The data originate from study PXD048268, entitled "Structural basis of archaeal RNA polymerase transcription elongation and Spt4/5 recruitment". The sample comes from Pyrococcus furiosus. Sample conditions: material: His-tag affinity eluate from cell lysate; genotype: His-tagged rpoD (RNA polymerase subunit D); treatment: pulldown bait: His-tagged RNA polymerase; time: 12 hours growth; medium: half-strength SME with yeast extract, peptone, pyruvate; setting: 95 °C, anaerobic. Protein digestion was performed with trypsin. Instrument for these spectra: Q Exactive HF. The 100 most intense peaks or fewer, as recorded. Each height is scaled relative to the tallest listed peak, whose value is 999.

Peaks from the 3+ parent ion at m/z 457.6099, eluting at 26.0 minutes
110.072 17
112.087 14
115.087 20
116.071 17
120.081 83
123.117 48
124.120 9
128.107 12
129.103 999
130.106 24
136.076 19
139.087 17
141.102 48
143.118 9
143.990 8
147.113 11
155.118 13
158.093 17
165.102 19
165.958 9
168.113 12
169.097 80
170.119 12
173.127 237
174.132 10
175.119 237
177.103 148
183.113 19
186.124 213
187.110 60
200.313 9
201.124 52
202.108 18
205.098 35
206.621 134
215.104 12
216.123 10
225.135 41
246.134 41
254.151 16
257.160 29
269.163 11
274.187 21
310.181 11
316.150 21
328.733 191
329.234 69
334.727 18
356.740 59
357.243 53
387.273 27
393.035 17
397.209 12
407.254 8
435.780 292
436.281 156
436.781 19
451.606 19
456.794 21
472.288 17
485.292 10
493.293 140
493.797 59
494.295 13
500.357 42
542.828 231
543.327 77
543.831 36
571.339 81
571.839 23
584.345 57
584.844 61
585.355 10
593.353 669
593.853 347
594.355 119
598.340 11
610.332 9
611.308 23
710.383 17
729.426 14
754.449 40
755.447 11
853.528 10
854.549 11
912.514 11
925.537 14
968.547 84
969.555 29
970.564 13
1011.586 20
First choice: GKTVDVDRIIVR (prob. 0.99)
PTMs: none; Intensity explained: 62%; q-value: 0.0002; Neutral mass: 1369.808 Da; Residues the ladder does not order: G1-K2, V6-D7
What each peak is:
112.087,immonium R-NH3
158.093,y1-NH3
168.113,b2-H2O
169.097,b2-NH3
173.127,TV-CO internal
174.132,TV-CO internal iso1
175.119,y1
183.113,TV-H2O internal
186.124,b2
187.110,VD-CO internal
201.124,TV internal
215.104,VD internal
257.160,y2-NH3
269.163,b3-H2O
274.187,y2
316.150,TVD internal
328.733,y5(2+)
329.234,y5(2+) iso1
387.273,y3
435.780,y7(2+)
436.281,y7(2+) iso1
436.781,y7(2+) iso2
451.606,precursor-H2O(3+)
493.293,y8(2+)
493.797,y8(2+) iso1
494.295,y8(2+) iso2
500.357,y4
542.828,y9(2+)
543.327,y9(2+) iso1
543.831,y9(2+) iso2
584.345,y10-H2O(2+)
584.844,y10-NH3(2+)
593.353,y10(2+)
593.853,y10(2+) iso1
594.355,y10(2+) iso2
853.528,y7-NH3
968.547,y8-NH3
969.555,y8-NH3 iso1
970.564,y8-NH3 iso2